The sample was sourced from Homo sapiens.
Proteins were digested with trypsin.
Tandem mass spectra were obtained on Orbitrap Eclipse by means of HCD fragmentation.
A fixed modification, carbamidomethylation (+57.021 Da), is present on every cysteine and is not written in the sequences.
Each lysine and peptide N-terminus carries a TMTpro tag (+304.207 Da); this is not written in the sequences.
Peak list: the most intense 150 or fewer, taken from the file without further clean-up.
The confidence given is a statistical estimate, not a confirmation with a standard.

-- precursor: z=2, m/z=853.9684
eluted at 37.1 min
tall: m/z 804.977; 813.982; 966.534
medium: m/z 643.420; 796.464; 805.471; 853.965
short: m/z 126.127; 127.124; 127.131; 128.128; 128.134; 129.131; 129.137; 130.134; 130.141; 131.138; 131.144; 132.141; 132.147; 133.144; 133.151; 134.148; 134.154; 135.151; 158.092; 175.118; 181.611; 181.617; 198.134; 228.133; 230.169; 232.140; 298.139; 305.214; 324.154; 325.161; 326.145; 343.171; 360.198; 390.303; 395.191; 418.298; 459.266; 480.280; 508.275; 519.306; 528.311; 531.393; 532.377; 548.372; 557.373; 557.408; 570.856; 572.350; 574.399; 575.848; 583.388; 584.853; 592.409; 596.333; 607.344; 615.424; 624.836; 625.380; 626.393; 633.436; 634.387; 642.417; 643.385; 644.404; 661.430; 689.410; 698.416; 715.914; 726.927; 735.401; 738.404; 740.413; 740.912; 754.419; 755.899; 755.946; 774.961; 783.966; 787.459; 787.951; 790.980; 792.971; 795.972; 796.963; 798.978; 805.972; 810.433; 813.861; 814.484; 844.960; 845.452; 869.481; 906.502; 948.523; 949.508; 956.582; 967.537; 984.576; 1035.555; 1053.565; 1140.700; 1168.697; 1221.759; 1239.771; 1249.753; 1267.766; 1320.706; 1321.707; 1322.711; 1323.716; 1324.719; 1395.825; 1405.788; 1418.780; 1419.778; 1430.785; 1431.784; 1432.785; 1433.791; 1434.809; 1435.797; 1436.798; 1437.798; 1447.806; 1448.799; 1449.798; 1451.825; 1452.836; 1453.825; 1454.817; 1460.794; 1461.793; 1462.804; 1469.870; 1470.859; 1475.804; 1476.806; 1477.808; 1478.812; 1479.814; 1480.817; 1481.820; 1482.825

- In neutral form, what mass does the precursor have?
  1705.922 Da. Working: subtract the proton mass 1.00728 from the m/z, then multiply by 2.

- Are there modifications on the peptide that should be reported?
  Yes. Reportable: phosphorylation on S3.

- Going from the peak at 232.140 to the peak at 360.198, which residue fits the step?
  Peak-to-peak difference 128.058; matches glutamine (Q), residue mass 128.059.

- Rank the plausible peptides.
  LRS[Phospho]PPEALVQGR (confident)

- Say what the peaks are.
  - tag reporter, 126.127
- tag reporter, 127.124
- tag reporter, 127.131
- tag reporter, 128.128
- tag reporter, 128.134
- tag reporter, 129.131
- tag reporter, 129.137
- tag reporter, 130.134
- tag reporter, 130.141
- tag reporter, 131.138
- tag reporter, 131.144
- tag reporter, 132.141
- tag reporter, 132.147
- tag reporter, 133.144
- tag reporter, 133.151
- tag reporter, 134.148
- tag reporter, 134.154
- tag reporter, 135.151
- y1-NH3, 158.092
- y1, 175.118
- int. VQ, 228.133
- y2, 232.140
- int. PEA, 298.139
- cleaved tag, 305.214
- int. PPE, 324.154
- y3-NH3, 343.171
- y3, 360.198
- a1, 390.303
- int. PPEA, 395.191
- b1, 418.298
- y4, 459.266
- int. PPEAL, 508.275
- b7-H3PO4²⁺, 519.306
- b2-NH3, 557.373
- y5, 572.350
- b2, 574.399
- b8-H3PO4²⁺, 575.848
- y11-H3PO4²⁺, 596.333
- int. PPEALV, 607.344
- b8²⁺, 624.836
- b9-H3PO4²⁺, 625.380
- y6, 643.385
- b3-H3PO4, 643.420
- b10-H3PO4²⁺, 689.410
- b10²⁺, 738.404
- y7-H2O, 754.419
- precursor-H3PO4²⁺, 804.977
- precursor-H3PO4²⁺ M+1, 805.471
- precursor-H3PO4²⁺ M+2, 805.972
- precursor-H2O²⁺, 844.960
- precursor²⁺, 853.965
- y8, 869.481
- y9-H2O, 948.523
- y9-NH3, 949.508
- y9, 966.534
- y9 M+1, 967.537
- y10-H3PO4, 1035.555
- b9-H3PO4, 1249.753

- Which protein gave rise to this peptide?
  LIM domain and actin-binding protein 1 (LIMA1, Q9UHB6), residues 130 to 141.

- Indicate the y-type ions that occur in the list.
  y1, y2, y3, y4, y5, y6, y8 and y9.